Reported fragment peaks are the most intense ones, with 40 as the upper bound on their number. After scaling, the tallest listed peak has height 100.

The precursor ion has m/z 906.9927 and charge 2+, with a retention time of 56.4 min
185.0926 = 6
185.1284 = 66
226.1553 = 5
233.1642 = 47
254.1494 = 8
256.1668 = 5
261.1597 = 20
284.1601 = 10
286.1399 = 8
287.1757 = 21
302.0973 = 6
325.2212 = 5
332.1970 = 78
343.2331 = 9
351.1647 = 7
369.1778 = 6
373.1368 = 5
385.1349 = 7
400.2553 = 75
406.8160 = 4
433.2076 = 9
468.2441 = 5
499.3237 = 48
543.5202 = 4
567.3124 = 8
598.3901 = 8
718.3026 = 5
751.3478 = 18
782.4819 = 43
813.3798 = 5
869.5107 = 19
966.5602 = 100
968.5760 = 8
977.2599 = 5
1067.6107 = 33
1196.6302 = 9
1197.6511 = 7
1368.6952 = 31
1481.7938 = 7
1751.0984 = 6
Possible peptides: {"AIFIGDETPSPSVVGPVK": "confident"}
Modifications: none | Precursor error: +2.2 ppm | Bond coverage: 11 of 17 | Protein's organism: Leishmania mexicana | Precursor neutral mass: 1811.971 Da | Order taken from the database: A1-I2, G5-E7, P11-S12, P16-K18
What each peak is: y3 +PVK at 343.2331; y4 +G at 400.2553; y5 +V at 499.3237; y6 +V at 598.3901; y8 +PS at 782.4819; y9 +S at 869.5107; y10 +P at 966.5602; y11 +T at 1067.6107; y14 +GDE at 1368.6952; y15 +I at 1481.7938; b2 +AI at 185.1284; b3 +F at 332.1970; y3-18 at 325.2212; PS internal at 185.0926; IF-28 internal at 233.1642; VGP internal at 254.1494; VVG internal at 256.1668; IF internal at 261.1597; PSV internal at 284.1601; IGD internal at 286.1399; GDE internal at 302.0973; PSPS internal at 369.1778; FIGD internal at 433.2076; PSPSV internal at 468.2441; PSPSVV internal at 567.3124

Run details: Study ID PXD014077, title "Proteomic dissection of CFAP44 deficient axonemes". In terms of species, the sample is from Leishmania mexicana MHOM/GT/2001/U1103. The study asks how loss of the axonemal protein CFAP44 changes the protein composition of the Leishmania mexicana flagellar axoneme. Flagellar skeletons were purified from CFAP44 knockout promastigotes and the parental Cas9 T7 line and compared by label-free quantitative proteomics. Digestion enzyme: trypsin. Spectra were recorded on Q Exactive using HCD fragmentation.